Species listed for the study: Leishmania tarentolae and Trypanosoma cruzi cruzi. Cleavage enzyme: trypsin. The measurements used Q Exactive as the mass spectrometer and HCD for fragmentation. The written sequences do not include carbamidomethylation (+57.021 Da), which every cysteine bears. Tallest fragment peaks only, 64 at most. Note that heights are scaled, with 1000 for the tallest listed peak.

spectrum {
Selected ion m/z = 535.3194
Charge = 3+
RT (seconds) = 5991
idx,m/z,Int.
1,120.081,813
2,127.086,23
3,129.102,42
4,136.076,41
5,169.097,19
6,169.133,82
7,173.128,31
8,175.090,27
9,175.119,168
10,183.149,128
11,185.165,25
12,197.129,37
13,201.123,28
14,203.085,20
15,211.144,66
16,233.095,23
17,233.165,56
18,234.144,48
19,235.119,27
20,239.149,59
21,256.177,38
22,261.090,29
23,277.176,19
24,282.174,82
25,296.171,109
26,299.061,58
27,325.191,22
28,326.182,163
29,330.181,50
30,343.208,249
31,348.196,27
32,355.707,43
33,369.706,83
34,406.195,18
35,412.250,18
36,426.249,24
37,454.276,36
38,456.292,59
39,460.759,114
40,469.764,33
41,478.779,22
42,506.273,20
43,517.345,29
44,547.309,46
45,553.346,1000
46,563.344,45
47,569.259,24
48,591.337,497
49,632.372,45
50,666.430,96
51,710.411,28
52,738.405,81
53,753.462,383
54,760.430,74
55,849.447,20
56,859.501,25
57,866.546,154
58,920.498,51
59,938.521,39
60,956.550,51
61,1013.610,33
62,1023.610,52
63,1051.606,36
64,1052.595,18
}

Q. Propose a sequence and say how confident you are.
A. VRPTHFLSLPLPAR (prob. 99%)

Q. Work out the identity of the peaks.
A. 120.081 b2-NH3++, 169.097 internal PA, 173.128 internal LS-CO, 175.119 y1, 201.123 internal LS, 239.149 b2-NH3, 256.177 b2, 277.176 y5++, 296.171 b5++, 326.182 y3-NH3, 343.208 y3, 369.706 b6++, 426.249 b7++, 454.276 b4, 456.292 y4, 460.759 b8-H2O++, 469.764 b8++, 553.346 y5, 563.344 a5, 591.337 b5, 666.430 y6, 710.411 a6, 738.405 b6, 753.462 y7, 866.546 y8, 938.521 b8, 1013.610 y9, 1023.610 a9, 1051.606 b9
Apparently also in the isolation window: LPHASLTEAMEPVQDTLKR (4+), giving 211.144 b2, 506.273 b5, 517.345 y4, 632.372 y5, 760.430 y6, 849.447 b8, 859.501 y7, 956.550 y8